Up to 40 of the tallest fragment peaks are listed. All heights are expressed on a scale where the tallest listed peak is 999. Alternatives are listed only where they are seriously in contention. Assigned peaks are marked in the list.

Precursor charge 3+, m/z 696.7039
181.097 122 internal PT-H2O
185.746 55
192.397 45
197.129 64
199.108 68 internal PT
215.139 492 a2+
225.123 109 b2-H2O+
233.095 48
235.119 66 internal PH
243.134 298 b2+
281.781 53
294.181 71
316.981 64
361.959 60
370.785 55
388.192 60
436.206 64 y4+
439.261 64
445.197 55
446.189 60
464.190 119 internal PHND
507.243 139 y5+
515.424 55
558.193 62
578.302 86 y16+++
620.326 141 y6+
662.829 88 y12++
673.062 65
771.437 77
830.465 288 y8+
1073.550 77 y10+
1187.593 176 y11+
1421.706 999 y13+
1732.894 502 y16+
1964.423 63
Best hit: EILPTIPHNDQPILASSDK (prob. 99%)
Monoisotopic mass: 2087.0899 Da | Error: -0.0 ppm | Explained intensity: 78% | Bond coverage: 10 of 18 | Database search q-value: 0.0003 | Source protein: Nucleolar protein NET1 (NET1, P47035) | Protein's organism: Saccharomyces cerevisiae | Neutral mass: 2087.090 Da | Residues whose order the peaks leave open: E1-I2, P4-I6, D10-Q11, P12-I13, S16-K19

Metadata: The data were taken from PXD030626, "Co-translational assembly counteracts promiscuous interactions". Sampled organism(s): Saccharomyces cerevisiae. The sample: material: affinity pull-down eluate. Digestion of the proteins employed trypsin. Spectra were acquired on Orbitrap Fusion Lumos. Note that fragments of known charge are reported as if singly charged.